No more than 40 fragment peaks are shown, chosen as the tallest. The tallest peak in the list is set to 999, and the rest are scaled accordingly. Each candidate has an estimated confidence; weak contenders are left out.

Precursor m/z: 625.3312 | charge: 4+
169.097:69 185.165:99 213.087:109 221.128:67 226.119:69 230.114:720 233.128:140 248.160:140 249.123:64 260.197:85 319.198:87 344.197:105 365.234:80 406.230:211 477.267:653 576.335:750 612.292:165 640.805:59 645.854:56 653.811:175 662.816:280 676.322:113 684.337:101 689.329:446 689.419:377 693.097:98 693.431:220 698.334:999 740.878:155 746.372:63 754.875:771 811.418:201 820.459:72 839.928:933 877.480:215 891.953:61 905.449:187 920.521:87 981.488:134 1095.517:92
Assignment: AGNETVRETHQTALIGMLVASATK, 99%
Modifications: none
Formula: C105H180N32O36S
Monoisotopic mass: 2497.2959 Da
Protein: Transcription-associated protein 1 (Nipped-A, Q8I8U7)
Position in protein: 974-997
Protein's organism: Drosophila melanogaster
Precursor neutral mass: 2497.296 Da
Assignments:
- 248.16: y2
- 319.20: y3
- 406.23: y4
- 477.27: y5
- 576.34: y6
- 689.42: y7
- 820.46: y8
- 877.48: y9
- 1095.52: b10
- 612.29: b11(2+)
- 662.82: b12(2+)
- 698.33: b13(2+)
- 754.88: b14(2+)
- 811.42: b15(2+)
- 839.93: b16(2+)
- 905.45: b17(2+)
- 653.81: b12-H2O(2+)
- 689.33: b13-H2O(2+)
- 230.11: internal QT

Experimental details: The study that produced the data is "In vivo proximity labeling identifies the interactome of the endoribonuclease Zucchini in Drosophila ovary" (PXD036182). Sample origin: Drosophila melanogaster. Recorded for this sample: material: ovary; genotype: transgenic Zucchini-TurboID; treatment: bait: Zucchini-TurboID; extract: streptavidin-enriched biotinylated peptides. For digestion, trypsin was used. Spectra from Orbitrap Eclipse, fragmentation method HCD.